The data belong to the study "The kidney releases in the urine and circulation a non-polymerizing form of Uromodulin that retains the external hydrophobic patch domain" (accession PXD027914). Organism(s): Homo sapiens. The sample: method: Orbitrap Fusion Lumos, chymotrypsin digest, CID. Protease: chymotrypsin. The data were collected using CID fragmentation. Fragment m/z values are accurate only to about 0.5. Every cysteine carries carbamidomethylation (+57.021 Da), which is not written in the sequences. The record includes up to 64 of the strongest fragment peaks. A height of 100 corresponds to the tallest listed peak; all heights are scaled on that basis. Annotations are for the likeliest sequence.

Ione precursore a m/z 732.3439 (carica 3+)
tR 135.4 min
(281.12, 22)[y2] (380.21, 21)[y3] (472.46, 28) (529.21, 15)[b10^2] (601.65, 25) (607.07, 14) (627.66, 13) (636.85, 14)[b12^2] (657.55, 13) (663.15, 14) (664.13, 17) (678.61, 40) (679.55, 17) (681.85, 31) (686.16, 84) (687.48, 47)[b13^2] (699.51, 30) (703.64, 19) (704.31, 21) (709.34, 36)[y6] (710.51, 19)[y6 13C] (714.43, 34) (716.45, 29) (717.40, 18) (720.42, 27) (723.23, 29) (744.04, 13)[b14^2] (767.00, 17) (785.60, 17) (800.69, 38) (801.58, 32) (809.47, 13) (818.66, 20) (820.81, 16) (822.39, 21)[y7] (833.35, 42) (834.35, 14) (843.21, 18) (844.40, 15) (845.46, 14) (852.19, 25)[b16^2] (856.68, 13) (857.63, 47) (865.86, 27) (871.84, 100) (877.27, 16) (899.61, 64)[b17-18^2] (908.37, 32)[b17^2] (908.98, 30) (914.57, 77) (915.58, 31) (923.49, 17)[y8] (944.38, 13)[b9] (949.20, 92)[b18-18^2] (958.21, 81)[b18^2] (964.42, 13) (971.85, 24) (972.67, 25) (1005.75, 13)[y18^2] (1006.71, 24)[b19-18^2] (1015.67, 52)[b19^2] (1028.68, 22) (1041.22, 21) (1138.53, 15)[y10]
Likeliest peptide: GQSRDAEEAISQTIDTIVDM(ox) - 0.99
Chemical formula: C88H147N25O38S | Calculated monoisotopic mass: 2194.0060 Da | Cleavages seen: 10 of 19 | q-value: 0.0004 | Protein: Collagen alpha-1(VI) chain (COL6A1, P12109) | Location: 219-238 | Neutral mass: 2194.010 Da | Cleavage: one end was not made by the enzyme | Order taken from the database: G1-Q2, S3-A9, S11-Q12, D15-T16